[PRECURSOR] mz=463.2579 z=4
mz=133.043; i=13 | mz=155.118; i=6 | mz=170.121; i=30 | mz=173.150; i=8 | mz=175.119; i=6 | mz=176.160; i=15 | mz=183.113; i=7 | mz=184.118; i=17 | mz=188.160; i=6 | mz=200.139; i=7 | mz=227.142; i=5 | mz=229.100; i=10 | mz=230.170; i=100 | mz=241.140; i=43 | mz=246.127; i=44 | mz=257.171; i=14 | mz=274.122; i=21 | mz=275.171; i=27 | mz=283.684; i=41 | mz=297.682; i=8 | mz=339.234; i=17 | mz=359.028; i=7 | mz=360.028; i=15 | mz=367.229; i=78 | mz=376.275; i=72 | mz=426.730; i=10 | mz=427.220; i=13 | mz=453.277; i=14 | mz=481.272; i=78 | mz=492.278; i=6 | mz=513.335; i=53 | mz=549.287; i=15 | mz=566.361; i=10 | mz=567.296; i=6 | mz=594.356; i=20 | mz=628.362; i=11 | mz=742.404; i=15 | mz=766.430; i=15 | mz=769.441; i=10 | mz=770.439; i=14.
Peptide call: (tmt)-HNIIC(cam)LQNDHK(tmt)
Reliability: 99%
Chemical formula: C74[13C]8H134N22[15N]2O22S; Monoisotopic mass: 1849.0034 Da; Error: -0.5 ppm; Share of listed intensity explained: 72%; Measured neutral mass: 1849.002 Da
Ions assigned:
mz=133.043; i=13; ion=imm. C(cam) | mz=155.118; i=6; ion=unassigned | mz=170.121; i=30; ion=unassigned | mz=173.150; i=8; ion=unassigned | mz=175.119; i=6; ion=unassigned | mz=176.160; i=15; ion=unassigned | mz=183.113; i=7; ion=unassigned | mz=184.118; i=17; ion=b1++ | mz=188.160; i=6; ion=unassigned | mz=200.139; i=7; ion=unassigned | mz=227.142; i=5; ion=unassigned | mz=229.100; i=10; ion=unassigned | mz=230.170; i=100; ion=whole tag | mz=241.140; i=43; ion=b2++ | mz=246.127; i=44; ion=internal IC(cam)-CO | mz=257.171; i=14; ion=y2++ | mz=274.122; i=21; ion=internal IC(cam) | mz=275.171; i=27; ion=unassigned | mz=283.684; i=41; ion=unassigned | mz=297.682; i=8; ion=b3++ | mz=339.234; i=17; ion=a1 | mz=359.028; i=7; ion=unassigned | mz=360.028; i=15; ion=unassigned | mz=367.229; i=78; ion=b1 | mz=376.275; i=72; ion=y1 | mz=426.730; i=10; ion=y5-H2O++ | mz=427.220; i=13; ion=y5-NH3++ | mz=453.277; i=14; ion=a2 | mz=481.272; i=78; ion=b2 | mz=492.278; i=6; ion=y6++ | mz=513.335; i=53; ion=y2 | mz=549.287; i=15; ion=unassigned | mz=566.361; i=10; ion=a3 | mz=567.296; i=6; ion=unassigned | mz=594.356; i=20; ion=b3 | mz=628.362; i=11; ion=y3 | mz=742.404; i=15; ion=y4 | mz=766.430; i=15; ion=unassigned | mz=769.441; i=10; ion=unassigned | mz=770.439; i=14; ion=unassigned.

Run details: Organism of origin: Mus musculus. Recorded for this sample: material: liver. Proteolysis: trypsin. The measurements were made on Q Exactive HF.